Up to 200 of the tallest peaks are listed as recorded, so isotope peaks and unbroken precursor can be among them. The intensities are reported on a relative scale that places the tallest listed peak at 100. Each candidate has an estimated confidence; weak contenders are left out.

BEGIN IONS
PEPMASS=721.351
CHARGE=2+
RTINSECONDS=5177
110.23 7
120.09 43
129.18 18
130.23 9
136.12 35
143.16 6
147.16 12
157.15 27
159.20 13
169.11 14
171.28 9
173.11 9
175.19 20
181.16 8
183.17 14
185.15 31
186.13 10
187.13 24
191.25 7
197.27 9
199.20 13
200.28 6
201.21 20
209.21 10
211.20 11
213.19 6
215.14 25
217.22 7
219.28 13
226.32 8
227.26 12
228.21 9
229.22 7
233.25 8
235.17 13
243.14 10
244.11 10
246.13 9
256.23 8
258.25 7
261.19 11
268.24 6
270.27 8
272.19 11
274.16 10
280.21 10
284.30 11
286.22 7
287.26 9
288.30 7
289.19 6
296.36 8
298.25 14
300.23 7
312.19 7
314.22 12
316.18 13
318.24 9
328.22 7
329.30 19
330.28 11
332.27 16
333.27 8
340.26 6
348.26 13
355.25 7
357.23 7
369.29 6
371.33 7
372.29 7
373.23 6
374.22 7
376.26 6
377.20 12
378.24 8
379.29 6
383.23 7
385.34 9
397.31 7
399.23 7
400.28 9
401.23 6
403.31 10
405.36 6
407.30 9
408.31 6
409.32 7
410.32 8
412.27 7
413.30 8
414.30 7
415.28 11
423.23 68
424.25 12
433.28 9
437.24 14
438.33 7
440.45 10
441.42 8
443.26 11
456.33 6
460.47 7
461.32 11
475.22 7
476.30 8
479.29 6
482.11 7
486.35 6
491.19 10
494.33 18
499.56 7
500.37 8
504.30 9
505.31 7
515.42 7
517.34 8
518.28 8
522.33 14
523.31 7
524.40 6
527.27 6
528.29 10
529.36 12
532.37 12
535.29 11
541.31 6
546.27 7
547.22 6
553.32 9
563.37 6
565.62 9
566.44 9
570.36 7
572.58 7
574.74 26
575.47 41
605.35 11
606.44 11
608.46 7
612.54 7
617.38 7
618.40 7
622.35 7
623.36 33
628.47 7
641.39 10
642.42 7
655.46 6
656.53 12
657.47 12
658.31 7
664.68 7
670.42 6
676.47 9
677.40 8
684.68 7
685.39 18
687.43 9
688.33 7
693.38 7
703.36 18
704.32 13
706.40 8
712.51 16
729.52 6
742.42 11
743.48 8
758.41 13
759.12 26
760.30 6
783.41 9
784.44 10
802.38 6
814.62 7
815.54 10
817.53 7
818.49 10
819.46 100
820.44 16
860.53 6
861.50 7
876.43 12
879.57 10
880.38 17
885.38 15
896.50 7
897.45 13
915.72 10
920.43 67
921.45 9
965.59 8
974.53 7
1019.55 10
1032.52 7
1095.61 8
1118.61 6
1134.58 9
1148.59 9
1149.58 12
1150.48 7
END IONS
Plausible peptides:
1) (-17.03)-QPVDVTPVWMMR 99%
PTMs: cyclisation to pyroglutamate on the N-terminus
Matched intensity: 23%
Bonds covered: 7 of 11
Residues whose order the peaks leave open: Q1-P2, P7-W9
Interpreted peaks: 175.19 y1+, 437.24 y3+, 819.46 y6+, 920.43 y7+, 1019.55 y8+, 1134.58 y9+, 209.21 b2+, 423.23 b4+, 522.33 b5+, 157.15 y1-H2O+, 504.30 b5-H2O+, 703.36 b7-NH3+, 1118.61 b10-H2O+, 181.16 a2+, 280.21 a3+, 494.33 a5+, 605.35 b6-H2O+ or y4-H2O+, 623.36 y4+ or b6+, 712.51 parent-H2O++, 159.20 imm(W), 424.25 b4+ M+1, 820.44 y6+ M+1, 921.45 y7+ M+1

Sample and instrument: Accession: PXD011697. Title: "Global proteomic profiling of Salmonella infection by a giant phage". Source organism: Salmonella phage SPN3US. Recorded for this sample: material: cells; medium: M9CA medium with glucose. Digest: trypsin. The instrument in this experiment was Orbitrap Fusion Lumos. Fragment m/z values are accurate only to about 0.5.